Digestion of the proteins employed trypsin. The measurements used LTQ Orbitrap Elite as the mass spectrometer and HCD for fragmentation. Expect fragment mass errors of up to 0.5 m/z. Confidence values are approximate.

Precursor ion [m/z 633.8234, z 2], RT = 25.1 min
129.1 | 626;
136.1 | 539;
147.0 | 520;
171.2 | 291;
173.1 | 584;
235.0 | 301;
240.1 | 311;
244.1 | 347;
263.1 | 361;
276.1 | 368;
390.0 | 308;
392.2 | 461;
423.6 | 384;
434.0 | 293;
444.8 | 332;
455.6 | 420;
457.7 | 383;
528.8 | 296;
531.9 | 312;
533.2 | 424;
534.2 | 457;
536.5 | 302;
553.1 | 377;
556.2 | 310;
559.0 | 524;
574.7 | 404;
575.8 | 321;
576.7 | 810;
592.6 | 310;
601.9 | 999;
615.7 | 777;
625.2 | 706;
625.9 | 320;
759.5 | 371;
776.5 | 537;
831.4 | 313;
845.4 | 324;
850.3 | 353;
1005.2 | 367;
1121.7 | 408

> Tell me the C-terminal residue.
Lysine, written K.

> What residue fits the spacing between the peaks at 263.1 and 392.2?
The residue mass of glutamate (E) is 129.0, which matches the gap of 129.1.

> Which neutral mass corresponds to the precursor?
1265.632 Da, the result of (m/z minus 1.00728) times 2.

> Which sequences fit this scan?
DM(ox)EVFGISKPK - 99%

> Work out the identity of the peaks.
147.0 y1 | 244.1 y2 | 776.5 y7 | 263.1 b2 | 392.2 b3 | 129.1 y1-H2O | 235.0 a2 | 625.2 parent-H2O++

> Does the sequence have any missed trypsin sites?
No missed sites.

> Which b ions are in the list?
b2 and b3.

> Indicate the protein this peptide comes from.
ATP-grasp domain-containing protein (Ccel_3257, B8I0Z0, Ruminiclostridium cellulolyticum), residues 72 to 82.

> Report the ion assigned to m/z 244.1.
m/z 244.1 is labelled y2, which refers to the last 2 residues (PK), charge 1+.